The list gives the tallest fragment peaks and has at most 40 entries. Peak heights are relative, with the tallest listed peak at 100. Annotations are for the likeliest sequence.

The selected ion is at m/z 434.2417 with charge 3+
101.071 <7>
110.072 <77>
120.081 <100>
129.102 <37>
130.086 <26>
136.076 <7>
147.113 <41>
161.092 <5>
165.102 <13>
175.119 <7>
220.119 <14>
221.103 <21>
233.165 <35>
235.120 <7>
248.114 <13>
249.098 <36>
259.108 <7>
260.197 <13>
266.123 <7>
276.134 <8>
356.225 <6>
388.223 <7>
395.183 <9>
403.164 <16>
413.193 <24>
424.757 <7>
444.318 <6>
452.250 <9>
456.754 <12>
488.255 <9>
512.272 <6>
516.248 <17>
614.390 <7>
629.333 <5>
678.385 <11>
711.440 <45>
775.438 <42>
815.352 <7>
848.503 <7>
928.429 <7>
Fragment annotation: {"101.071": "immonium Q", "110.072": "immonium H", "120.081": "immonium F", "129.102": "y1-H2O", "130.086": "y1-NH3", "147.113": "y1", "233.165": "a2", "235.120": "internal-HP", "260.197": "y2", "266.123": "internal-QH", "276.134": "internal-FQ", "356.225": "y7-CH4SO++", "388.223": "y7++", "403.164": "internal-PSM(ox)A", "413.193": "internal-FQH", "444.318": "y4", "456.754": "y8++", "512.272": "y9-NH3++", "516.248": "internal-PSM(ox)AI", "614.390": "y6-CH4SO", "629.333": "internal-PSM(ox)AII", "678.385": "y6", "711.440": "y7-CH4SO", "775.438": "y7", "848.503": "y8-CH4SO", "928.429": "b8"}
Top candidate: LFQHPSM(ox)AIIK
Conf.: firm, 99%
Chemical formula: C60H97N15O15S
Theoretical neutral mass: 1299.7009 Da
Mass error: +1.8 ppm
Share of listed intensity explained: 78%
Backbone bonds with an ion: 7 of 10
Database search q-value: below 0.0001
From protein: DnaJ homolog subfamily C member 13 (DNAJC13, O75165)
Residues: 569-579
Taxon: Homo sapiens

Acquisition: The sample was sourced from Homo sapiens. VCaP cells lysed in 5% SDS, trypsin digestion (S-trap), high-pH reverse phase fractionation into 6 fractions, 2 h nanoLC-MS/MS on Q Exactive Plus, label-free quantification with MaxQuant. Sample details: strain: VCaP; material: prostate cancer cell line. Proteins were cut into peptides with trypsin. Fragment spectra were generated by HCD and measured on Q Exactive Plus.